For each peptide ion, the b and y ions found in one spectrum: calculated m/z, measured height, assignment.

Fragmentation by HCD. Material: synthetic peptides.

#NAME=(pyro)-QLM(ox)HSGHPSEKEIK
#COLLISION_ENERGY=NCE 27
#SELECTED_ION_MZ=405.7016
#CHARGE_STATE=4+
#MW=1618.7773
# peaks
[147.113,27] y1
[225.123,7] b2
[259.171,6] y4(2+)
[260.197,34] y2
[277.492,19] y7(3+)
[323.178,5] y8(3+)
[342.186,4] y9(3+)
[367.208,4] y6(2+)
[371.196,9] y10(3+)
[372.159,13] b3
[389.239,14] y3
[395.669,29] b7(2+)
[415.735,100] y7(2+)
[416.883,43] y11(3+)
[444.195,3] b8(2+)
[454.203,15] b12(3+)
[465.894,33] y12(3+)
[484.264,4] y8(2+)
[487.711,10] b9(2+)
[491.898,9] b13(3+)
[503.589,4] y13(3+)
[509.218,4] b4
[517.334,7] y4
[552.232,15] b10(2+)
[556.291,8] y10(2+)
[596.250,4] b5
[616.280,7] b11(2+)
[624.820,2] y11(2+)
[646.377,3] y5
[653.271,8] b6
[680.801,3] b12(2+)
[698.338,3] y12(2+)
[733.409,12] y6
[790.330,11] b7
[830.462,4] y7

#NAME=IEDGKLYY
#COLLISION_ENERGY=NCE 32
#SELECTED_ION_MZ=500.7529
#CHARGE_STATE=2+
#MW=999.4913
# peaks
[182.081,93] y1
[243.134,97] b2
[345.145,23] y2
[358.161,9] b3
[415.182,4] b4
[458.229,6] y3
[543.277,100] b5
[586.324,14] y4
[643.345,32] y5
[656.361,20] b6
[758.372,75] y6
[819.425,10] b7
[887.415,51] y7

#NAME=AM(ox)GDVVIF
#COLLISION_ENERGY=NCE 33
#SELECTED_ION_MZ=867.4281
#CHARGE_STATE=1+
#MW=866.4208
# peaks
[219.080,38] b2
[276.101,10] b3
[279.170,7] y2
[391.128,87] b4
[490.197,100] b5
[589.265,61] b6
[702.349,12] b7

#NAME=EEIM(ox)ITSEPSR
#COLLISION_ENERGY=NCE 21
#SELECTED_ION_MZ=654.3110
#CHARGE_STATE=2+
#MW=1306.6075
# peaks
[175.119,2] y1
[259.092,16] b2
[262.151,2] y2
[359.204,61] y3
[372.177,10] b3
[468.726,22] y8(2+)
[488.246,17] y4
[519.212,17] b4
[525.268,61] y9(2+)
[575.278,42] y5
[589.790,2] y10(2+)
[632.296,17] b5
[676.326,100] y6
[733.344,9] b6
[789.410,45] y7
[820.376,2] b7
[936.445,32] y8
[949.418,10] b8
[1049.530,9] y9

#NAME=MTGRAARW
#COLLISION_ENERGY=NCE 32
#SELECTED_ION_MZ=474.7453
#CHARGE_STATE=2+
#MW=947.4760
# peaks
[205.097,70] y1
[233.095,32] b2
[330.190,4] y5(2+)
[358.701,25] y6(2+)
[361.198,8] y2
[372.700,100] b7(2+)
[409.225,12] y7(2+)
[432.235,11] y3
[446.218,18] b4
[503.272,42] y4
[517.255,4] b5
[588.292,21] b6

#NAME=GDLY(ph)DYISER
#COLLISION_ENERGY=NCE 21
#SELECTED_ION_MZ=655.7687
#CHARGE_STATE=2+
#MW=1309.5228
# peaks
[175.119,6] y1
[286.140,17] b3
[304.162,8] y2
[391.194,100] y3
[504.278,28] y4
[529.169,22] b4
[569.744,87] y8(2+)
[627.258,17] y9(2+)
[644.196,8] b5
[667.341,19] y5
[782.368,40] y6
[807.260,15] b6
[920.344,31] b7
[1007.376,5] b8
[1025.398,46] y7

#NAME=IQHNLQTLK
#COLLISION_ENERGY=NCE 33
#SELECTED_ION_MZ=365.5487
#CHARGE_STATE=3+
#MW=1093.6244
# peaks
[147.113,100] y1
[190.108,2] b3(2+)
[242.150,9] b2
[247.130,9] b4(2+)
[260.197,39] y2
[303.672,5] b5(2+)
[361.245,41] y3
[379.209,33] b3
[427.248,19] y7(2+)
[489.303,18] y4
[493.252,47] b4
[602.387,14] y5
[606.336,8] b5
[716.430,25] y6
[734.394,2] b6
[835.442,1] b7
[853.489,2] y7

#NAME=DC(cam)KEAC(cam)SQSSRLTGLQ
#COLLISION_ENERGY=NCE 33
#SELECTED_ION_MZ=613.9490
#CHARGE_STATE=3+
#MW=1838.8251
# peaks
[147.076,100] y1
[260.160,9] y2
[276.065,14] b2
[317.182,1] y3
[382.639,2] b6(2+)
[404.160,3] b3
[418.230,1] y4
[426.155,2] b7(2+)
[533.202,7] b4
[604.240,6] b5
[655.267,5] b11(2+)
[687.415,2] y6
[718.844,1] y13(2+)
[762.333,3] b13(2+)
[764.270,2] b6
[790.843,11] b14(2+)
[847.385,5] b15(2+)
[861.479,13] y8
[989.537,1] y9
[1076.569,1] y10

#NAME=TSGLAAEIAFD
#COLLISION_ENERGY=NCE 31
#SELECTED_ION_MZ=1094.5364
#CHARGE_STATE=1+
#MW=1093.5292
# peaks
[246.108,18] b3
[281.113,16] y2
[352.150,7] y3
[359.193,24] b4
[430.230,47] b5
[501.267,54] b6
[594.277,31] y5
[630.309,100] b7
[665.314,6] y6
[743.393,34] b8
[814.430,15] b9